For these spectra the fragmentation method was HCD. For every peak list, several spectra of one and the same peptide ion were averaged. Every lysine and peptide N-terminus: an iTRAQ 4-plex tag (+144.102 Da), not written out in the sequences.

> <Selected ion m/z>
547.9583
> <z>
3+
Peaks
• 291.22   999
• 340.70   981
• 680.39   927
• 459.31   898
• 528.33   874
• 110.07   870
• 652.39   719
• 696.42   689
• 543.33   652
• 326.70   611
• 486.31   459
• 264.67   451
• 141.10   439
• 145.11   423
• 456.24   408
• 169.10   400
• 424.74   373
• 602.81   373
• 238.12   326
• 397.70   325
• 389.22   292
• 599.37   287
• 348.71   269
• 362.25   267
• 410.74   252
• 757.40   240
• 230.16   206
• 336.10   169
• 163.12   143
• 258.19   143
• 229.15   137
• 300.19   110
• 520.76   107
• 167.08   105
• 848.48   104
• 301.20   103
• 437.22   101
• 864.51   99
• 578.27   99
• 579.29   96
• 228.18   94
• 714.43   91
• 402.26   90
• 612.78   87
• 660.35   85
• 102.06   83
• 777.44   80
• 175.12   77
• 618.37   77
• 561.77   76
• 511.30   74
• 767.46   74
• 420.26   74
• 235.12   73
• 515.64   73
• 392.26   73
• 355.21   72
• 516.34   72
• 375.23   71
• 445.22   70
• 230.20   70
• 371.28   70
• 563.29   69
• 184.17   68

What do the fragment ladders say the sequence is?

The precursor ion at m/z 547.9583 carries charge 3+, so its neutral mass is 1640.853 Da.

The y ladder begins at 19.018 (water plus a proton) and is read from the C-terminus:
y1 291.22: +272.20 = K(+144.10)
y2 362.25: +71.03 = A
y3 459.31: +97.06 = P
Subtracting the last y ion from MH+: 1182.55 = a gap that this step does not resolve

From the N-terminus, the b series, with one proton (1.007) as its origin:
b1 258.19: +257.18 = L/I with the terminal +144.10
b2 371.28: +113.09 = L/I
b3 486.31: +115.03 = D
b4 543.33: +57.02 = G
b5 680.39: +137.06 = H
b6 777.44: +97.05 = P
b7 848.48: +71.04 = A

Between the cleavages of b 848.48 and y 459.31, by the precursor mass: 335.08 = a gap that this step does not resolve

These steps get as far as LLDGHPA<335.08>PAK, leaving the gaps open. I and L are not distinguished.

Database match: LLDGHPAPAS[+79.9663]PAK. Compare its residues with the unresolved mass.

335.08: PAS[+79.9663], 335.088 by calculation
Whole peptide: calculated 1640.853 Da, measured 1640.853.

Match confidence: 99%
Fragment ions: 291.22 [y1+] | 362.25 [y2+] | 459.31 [y3+] | 230.16 [y3++] | 397.70 [y6++] | 258.19 [b1+] | 371.28 [b2+] | 486.31 [b3+] | 543.33 [b4+] | 680.39 [b5+] | 340.70 [b5++] | 777.44 [b6+] | 389.22 [b6++] | 848.48 [b7+] | 424.74 [b7++] | 528.33 [y4-H3PO4+] | 264.67 [y4-H3PO4++] | 599.37 [y5-H3PO4+] | 300.19 [y5-H3PO4++] | 696.42 [y6-H3PO4+] | 348.71 [y6-H3PO4++] | 864.51 [y8-H3PO4+] | 230.20 [a1+] | 652.39 [a5+] | 141.10 [internal PA-CO] | 169.10 [internal PA] | 235.12 [internal HP] | 336.10 [internal PAS[+79.9663]] | 110.07 [imm H] | 145.11 [intact tag]